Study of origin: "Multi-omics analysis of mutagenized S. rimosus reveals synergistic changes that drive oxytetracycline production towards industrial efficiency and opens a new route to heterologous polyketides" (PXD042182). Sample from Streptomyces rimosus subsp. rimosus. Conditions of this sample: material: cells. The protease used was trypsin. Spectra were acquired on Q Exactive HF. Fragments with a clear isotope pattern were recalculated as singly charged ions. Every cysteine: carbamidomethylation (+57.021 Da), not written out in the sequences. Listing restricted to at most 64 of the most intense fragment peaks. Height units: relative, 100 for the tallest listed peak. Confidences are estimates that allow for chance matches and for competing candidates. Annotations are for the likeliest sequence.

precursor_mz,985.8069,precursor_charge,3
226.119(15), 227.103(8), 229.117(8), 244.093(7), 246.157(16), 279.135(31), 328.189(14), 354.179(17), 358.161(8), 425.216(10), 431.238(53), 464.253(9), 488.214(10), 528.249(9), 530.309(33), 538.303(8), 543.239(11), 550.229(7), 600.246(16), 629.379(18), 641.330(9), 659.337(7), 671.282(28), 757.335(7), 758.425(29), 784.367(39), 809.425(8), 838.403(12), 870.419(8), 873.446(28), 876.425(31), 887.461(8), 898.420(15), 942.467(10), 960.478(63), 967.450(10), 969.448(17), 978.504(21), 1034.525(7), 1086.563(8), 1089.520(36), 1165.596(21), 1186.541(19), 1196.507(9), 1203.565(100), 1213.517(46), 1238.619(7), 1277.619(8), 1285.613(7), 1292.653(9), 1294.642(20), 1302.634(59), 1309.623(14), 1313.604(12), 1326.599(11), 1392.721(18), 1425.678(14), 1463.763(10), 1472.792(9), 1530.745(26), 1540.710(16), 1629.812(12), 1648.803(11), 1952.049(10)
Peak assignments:
- internal-PQ, 226.119
- internal-DI, 229.117
- internal-NE, 244.093
- y2, 246.157
- internal-IVD, 328.189
- internal-PQQ, 354.179
- internal-DEI, 358.161
- internal-PQQA, 425.216
- y4, 431.238
- y5, 530.309
- internal-PQQAL, 538.303
- b5, 600.246
- y6, 629.379
- b6, 671.282
- y7, 758.425
- b7, 784.367
- a8, 870.419
- y8, 873.446
- b8, 898.420
- y9-H2O, 942.467
- y9, 960.478
- b9, 969.448
- y10, 1089.520
- y11-NH3, 1186.541
- y11, 1203.565
- b11, 1213.517
- y12-NH3, 1285.613
- y12, 1302.634
- b12, 1326.599
- b13, 1425.678
- y14, 1530.745
- b14, 1540.710
- y15, 1629.812
Candidate: MDPQQALNADEIVDIVNESDEVVGQAR (0.99)
Share of listed intensity explained: 68% | Protein match: Nudix hydrolase YfcD (yfcD, A0ABY3ZB22) | Location: 1-27 | Organism: Streptomyces rimosus | Order not shown by the fragments: M1-Q5, D10-E11, G24-Q25, A26-R27